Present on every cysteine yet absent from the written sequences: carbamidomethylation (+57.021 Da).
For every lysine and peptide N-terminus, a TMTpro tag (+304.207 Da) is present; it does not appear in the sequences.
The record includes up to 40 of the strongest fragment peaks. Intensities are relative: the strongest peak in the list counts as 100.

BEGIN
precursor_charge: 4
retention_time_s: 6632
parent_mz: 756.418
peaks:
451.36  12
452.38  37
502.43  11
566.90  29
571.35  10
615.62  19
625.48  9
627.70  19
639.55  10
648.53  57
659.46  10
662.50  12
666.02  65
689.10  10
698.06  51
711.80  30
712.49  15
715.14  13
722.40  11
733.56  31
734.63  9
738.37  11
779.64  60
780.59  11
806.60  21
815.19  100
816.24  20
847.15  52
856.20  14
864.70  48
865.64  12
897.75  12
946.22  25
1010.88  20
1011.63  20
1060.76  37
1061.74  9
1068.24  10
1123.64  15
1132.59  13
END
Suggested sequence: LLQQTDEYVANLTNLVWEHK - very strong
Chemical formula: C125[13C]14H218N30[15N]4O40
Monoisotopic mass: 3021.6421 Da
Bonds covered: 11 of 19
Species: Homo sapiens
Neutral mass: 3021.643 Da
Order not shown by the fragments: L1-Q3, Q4-T5, D6-E7, N14-V16, W17-H19
Interpreted peaks: 451.36 y_1, 452.38 y_4++, 615.62 y_7++, 666.02 y_8++, 722.40 y_9++, 779.64 y_10++, 815.19 y_11++, 864.70 y_12++, 946.22 y_13++, 1068.24 y_15++, 712.49 y_15+++, 659.46 b_3, 1132.59 b_7, 648.53 b_8++, 698.06 b_9++, 733.56 b_10++, 847.15 b_12++, 897.75 b_13++, 1060.76 b_16++, 1010.88 y_14++ or b_15++

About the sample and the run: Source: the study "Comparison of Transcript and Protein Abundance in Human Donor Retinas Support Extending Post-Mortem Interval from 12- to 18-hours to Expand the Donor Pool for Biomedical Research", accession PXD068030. Sample origin: Homo sapiens. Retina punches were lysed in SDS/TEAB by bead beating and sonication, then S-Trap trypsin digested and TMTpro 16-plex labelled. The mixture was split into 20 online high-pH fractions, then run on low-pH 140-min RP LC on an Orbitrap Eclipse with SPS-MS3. The sample: material: retina (macular punch inferior to fovea); mixed in multiplex: post-mortem interval 12 h and 18 h, 7 donors; fraction: high pH fraction 33% acetonitrile. Digested with trypsin. Spectra were recorded on Orbitrap Eclipse using CID fragmentation. The fragment scans are low resolution (about ±0.5 m/z).